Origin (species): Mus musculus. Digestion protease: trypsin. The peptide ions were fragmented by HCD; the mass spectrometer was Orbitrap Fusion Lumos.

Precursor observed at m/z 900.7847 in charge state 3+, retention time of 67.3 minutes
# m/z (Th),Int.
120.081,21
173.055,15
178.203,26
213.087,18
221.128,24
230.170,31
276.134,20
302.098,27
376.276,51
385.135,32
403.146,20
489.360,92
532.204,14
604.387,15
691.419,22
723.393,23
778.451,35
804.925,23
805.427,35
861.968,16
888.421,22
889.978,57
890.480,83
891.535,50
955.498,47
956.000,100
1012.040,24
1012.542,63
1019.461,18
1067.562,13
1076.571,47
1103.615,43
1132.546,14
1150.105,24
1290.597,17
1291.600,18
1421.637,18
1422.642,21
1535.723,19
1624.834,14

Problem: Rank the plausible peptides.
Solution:
* DGETFQLMGLYGREPDLSSDIK[TMT6plex] [very high]

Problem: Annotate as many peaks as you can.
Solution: immonium F = 120.081; b2 = 173.055; internal PD = 213.087; tag ion = 230.170; internal FQ = 276.134; b3 = 302.098; y1 = 376.276; b4-18 = 385.135; b4 = 403.146; y2 = 489.360; b5-18 = 532.204; y3 = 604.387; y4 = 691.419; y11(2+) = 723.393; y5 = 778.451; y12(2+) = 804.925; y12(2+) iso1 = 805.427; y14(2+) = 889.978; y14(2+) iso1 = 890.480; y6 = 891.535; y15(2+) = 955.498; y15(2+) iso1 = 956.000; y16(2+) = 1012.040; y17-17(2+) = 1067.562; y8 = 1103.615

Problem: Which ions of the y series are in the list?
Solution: y1, y2, y3, y4, y5, y6, y8, y11, y12, y14, y15 and y16.